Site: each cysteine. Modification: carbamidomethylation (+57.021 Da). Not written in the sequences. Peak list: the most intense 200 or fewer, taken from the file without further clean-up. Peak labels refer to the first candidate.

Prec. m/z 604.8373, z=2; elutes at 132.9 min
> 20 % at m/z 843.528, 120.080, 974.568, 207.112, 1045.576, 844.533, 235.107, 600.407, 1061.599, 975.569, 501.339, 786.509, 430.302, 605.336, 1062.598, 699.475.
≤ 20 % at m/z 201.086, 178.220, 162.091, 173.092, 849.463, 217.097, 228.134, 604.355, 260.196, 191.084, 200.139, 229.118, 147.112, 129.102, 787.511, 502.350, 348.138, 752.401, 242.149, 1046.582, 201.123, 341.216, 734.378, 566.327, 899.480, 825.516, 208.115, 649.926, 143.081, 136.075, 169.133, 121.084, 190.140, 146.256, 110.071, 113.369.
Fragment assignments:
ion	m/z
y(1)	147.112
y(2)	260.196
y(4)	430.302
y(5)	501.339
y(6)	600.407
y(7)	699.475
y(8)	786.509
y(9)	843.528
y(10)	974.568
y(11)	1061.599
b(2)	235.107
y(1)-H2O	129.102
y(9)-H2O	825.516
b(2)-H2O	217.097
b(3)-H2O	348.138
a(2)	207.112
int(VAG)	228.134
int(AGL)	242.149
int(VAGL)	341.216
Imm-F	120.080
Imm-F M+1	121.084
a(2) M+1	208.115
y(8) M+1	787.511
y(9) M+1	844.533
y(10) M+1	975.569
y(11) M+1	1062.598
Peptide: FSMGSVVAGLLK [confident]
Formula: C55H93N13O15S | Theoretical neutral mass: 1207.6635 Da | Mass error: -2.8 ppm | Backbone bonds with an ion: 10 of 11 | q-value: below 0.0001 | Neutral mass: 1207.660 Da | Order not fixed by the main ion series: G9-L10

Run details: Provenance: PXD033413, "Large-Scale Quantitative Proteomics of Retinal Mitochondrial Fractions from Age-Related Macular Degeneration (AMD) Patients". The sample was taken from Homo sapiens. Proteins were cut into peptides with trypsin. Acquisition was done on Orbitrap Fusion Lumos.